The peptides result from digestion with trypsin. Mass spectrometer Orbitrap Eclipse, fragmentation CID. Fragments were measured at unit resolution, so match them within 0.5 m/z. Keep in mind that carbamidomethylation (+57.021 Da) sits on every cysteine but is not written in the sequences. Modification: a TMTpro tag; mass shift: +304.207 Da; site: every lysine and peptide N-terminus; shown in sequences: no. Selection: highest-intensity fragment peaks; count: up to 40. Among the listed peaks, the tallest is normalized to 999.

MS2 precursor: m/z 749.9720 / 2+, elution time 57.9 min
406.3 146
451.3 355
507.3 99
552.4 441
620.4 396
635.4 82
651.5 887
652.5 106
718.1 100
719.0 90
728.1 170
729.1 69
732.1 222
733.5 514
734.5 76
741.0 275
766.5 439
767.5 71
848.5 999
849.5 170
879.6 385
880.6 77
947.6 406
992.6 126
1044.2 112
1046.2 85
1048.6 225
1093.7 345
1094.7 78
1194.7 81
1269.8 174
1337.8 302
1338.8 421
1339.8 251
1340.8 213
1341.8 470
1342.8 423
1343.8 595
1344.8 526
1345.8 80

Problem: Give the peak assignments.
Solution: b_1 (406.3), y_1 (451.3), b_2 (507.3), b_3 (620.4), y_3 (651.5), y_3 13C (652.5), precursor-H2O++ (741.0), b_5 (848.5), b_5 13C (849.5), y_5 (879.6), y_5 13C (880.6), y_6 (992.6), b_7 (1048.6), y_7 (1093.7), y_7 13C (1094.7)

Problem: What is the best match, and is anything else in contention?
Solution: TTLVESLK (prob. 0.99)

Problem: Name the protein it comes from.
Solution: Death-associated protein kinase 1 (DAPK1, P53355), residues 701 to 708.